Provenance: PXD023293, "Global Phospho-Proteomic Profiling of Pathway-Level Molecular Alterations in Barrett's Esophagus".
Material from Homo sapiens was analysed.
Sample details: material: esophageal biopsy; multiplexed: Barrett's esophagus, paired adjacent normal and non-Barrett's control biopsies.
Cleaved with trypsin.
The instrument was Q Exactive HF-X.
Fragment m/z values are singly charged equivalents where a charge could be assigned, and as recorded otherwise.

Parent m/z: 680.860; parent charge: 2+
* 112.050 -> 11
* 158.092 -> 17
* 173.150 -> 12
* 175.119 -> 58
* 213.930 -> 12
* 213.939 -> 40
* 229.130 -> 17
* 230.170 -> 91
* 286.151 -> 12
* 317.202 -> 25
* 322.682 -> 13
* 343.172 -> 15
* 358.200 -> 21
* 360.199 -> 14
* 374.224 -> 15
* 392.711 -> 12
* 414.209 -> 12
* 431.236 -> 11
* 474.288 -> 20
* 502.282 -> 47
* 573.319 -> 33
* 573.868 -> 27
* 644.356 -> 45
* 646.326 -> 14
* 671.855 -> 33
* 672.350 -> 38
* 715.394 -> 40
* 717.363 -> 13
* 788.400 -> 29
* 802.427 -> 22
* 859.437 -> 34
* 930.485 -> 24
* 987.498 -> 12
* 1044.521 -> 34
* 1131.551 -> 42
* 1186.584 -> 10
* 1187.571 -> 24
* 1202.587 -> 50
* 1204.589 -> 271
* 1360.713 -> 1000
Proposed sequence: (tmt)-SGQAAASQAGGAR (99%)
Chemical formula: C51[13C]4H94N19[15N]O20; Monoisotopic mass: 1359.7058 Da; Intensity explained: 76%; Organism: Homo sapiens; Precursor neutral mass: 1359.705 Da
Annotation: 158.092 [y1-NH3+], 175.119 [y1+], 229.130 [y2-NH3+], 230.170 [whole tag], 286.151 [y3-NH3+], 317.202 [b1+], 343.172 [y4-NH3+], 360.199 [y4+], 374.224 [b2+], 414.209 [y5-NH3+], 431.236 [y5+], 474.288 [a3+], 502.282 [b3+], 573.319 [b4+], 644.356 [b5+], 646.326 [y7+], 671.855 [precursor-H2O++], 672.350 [precursor-NH3++], 715.394 [b6+], 717.363 [y8+], 788.400 [y9+], 802.427 [b7+], 859.437 [y10+], 930.485 [b8+], 987.498 [y11+], 1044.521 [y12+], 1360.713 [precursor+]